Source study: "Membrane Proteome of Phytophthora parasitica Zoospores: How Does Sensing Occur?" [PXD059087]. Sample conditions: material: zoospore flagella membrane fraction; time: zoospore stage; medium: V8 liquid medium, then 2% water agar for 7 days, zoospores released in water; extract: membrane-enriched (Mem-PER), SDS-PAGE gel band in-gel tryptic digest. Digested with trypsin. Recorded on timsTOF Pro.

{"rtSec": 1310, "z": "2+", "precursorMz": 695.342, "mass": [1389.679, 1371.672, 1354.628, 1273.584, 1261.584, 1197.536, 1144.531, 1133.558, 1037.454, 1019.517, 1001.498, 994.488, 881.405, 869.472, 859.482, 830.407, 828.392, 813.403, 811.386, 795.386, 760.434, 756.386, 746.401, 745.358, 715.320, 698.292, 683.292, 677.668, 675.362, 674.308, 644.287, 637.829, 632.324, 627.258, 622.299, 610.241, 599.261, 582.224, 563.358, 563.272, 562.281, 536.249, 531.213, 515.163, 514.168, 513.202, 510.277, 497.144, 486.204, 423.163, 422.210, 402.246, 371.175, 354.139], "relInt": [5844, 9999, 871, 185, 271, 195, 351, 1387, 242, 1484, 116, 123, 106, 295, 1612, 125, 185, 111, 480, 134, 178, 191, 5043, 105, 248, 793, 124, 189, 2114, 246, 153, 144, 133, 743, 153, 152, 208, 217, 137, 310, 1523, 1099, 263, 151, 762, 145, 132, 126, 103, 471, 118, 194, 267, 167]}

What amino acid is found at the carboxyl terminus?
Arginine (R).

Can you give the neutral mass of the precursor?
1388.669 Da, the result of (m/z minus 1.00728) times 2.

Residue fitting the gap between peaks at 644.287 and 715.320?
The residue matching the gap of 71.033 is alanine (A), residue mass 71.037.

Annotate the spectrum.
- b3-NH3+, 354.139
- y3+, 402.246
- b4-NH3+, 514.168
- y4+, 562.281
- b5-NH3+, 627.258
- b5+, 644.287
- y5+, 675.362
- b6-NH3+, 698.292
- b6+, 715.320
- y6+, 746.401
- b7-NH3+, 811.386
- y7+, 859.482
- y8+, 1019.517
- y9+, 1133.558
- parent+, 1389.679

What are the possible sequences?
QQNC[Carbamidomethyl]LALC[Carbamidomethyl]INR (confidence 0.99)

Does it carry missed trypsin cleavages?
Missed sites: 0.

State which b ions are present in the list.
b5 and b6.

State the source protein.
Mitochondrial import inner membrane translocase subunit (AM587_10011161, A0A0W8BY24), residues 54 to 64; the same sequence is also encoded elsewhere (other genes: 2).

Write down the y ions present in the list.
y3, y4, y5, y6, y7, y8 and y9.